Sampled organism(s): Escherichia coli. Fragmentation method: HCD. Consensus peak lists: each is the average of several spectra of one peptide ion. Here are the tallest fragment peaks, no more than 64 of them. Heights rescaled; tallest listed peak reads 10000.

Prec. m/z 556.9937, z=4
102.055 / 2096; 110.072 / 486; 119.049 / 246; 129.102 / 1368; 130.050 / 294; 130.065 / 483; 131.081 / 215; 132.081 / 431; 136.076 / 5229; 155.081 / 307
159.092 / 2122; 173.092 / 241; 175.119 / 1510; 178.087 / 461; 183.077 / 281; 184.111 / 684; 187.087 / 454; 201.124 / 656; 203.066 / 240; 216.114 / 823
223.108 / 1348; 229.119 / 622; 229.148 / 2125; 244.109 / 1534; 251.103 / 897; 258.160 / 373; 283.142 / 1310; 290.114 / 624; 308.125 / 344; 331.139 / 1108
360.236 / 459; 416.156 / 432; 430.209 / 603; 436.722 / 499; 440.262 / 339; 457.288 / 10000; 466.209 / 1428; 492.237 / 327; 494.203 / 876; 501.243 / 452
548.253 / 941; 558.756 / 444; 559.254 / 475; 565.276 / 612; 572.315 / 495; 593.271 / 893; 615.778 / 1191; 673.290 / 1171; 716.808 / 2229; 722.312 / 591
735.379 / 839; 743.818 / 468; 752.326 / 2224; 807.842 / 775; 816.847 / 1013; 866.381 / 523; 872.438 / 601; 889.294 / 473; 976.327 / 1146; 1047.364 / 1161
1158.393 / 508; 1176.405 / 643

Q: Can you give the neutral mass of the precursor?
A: 2223.946 Da. Working: subtract the proton mass 1.00728 from the m/z, then multiply by 4.

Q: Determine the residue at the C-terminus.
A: R (arginine).

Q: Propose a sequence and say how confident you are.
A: YSGWVEASDNDEHYDPGKR
Assignment confidence: very strong

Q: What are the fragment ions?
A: 175.12 y1; 360.24 y3; 457.29 y4; 229.15 y4 2+; 572.32 y5; 735.38 y6; 872.44 y7; 436.72 y7 2+; 501.24 y8 2+; 558.76 y9 2+; 615.78 y10 2+; 673.29 y11 2+; 716.81 y12 2+; 752.33 y13 2+; 816.85 y14 2+; 866.38 y15 2+; 251.10 b2; 308.13 b3; 494.20 b4; 593.27 b5; 722.31 b6; 440.26 y4-NH3; 492.24 y8-H2O 2+; 743.82 y13-NH3 2+; 807.84 y14-H2O 2+; 290.11 b3-H2O; 223.11 a2; 466.21 a4; 565.28 a5; 155.08 PG internal; 201.12 VE-CO internal; 203.07 SD internal; 216.11 GW-CO internal; 229.12 VE internal; 244.11 GW internal; 331.14 SGW internal; 416.16 HYD internal; 430.21 SGWV internal; 102.06 E immonium; 110.07 H immonium; 136.08 Y immonium; 159.09 W immonium; 559.25 y9 2+ 13C

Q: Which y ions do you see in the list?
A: y1, y3, y4, y5, y6, y7, y8, y9, y10, y11, y12, y13, y14 and y15.

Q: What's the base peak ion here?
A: m/z: 457.288 | Ion: y4 | Description: the last 4 residues (PGKR), charge 1+

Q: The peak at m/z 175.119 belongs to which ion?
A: The ion observed at m/z 175.119 is y1. It represents the last residue (R), charge 1+.

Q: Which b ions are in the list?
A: b2, b3, b4, b5 and b6.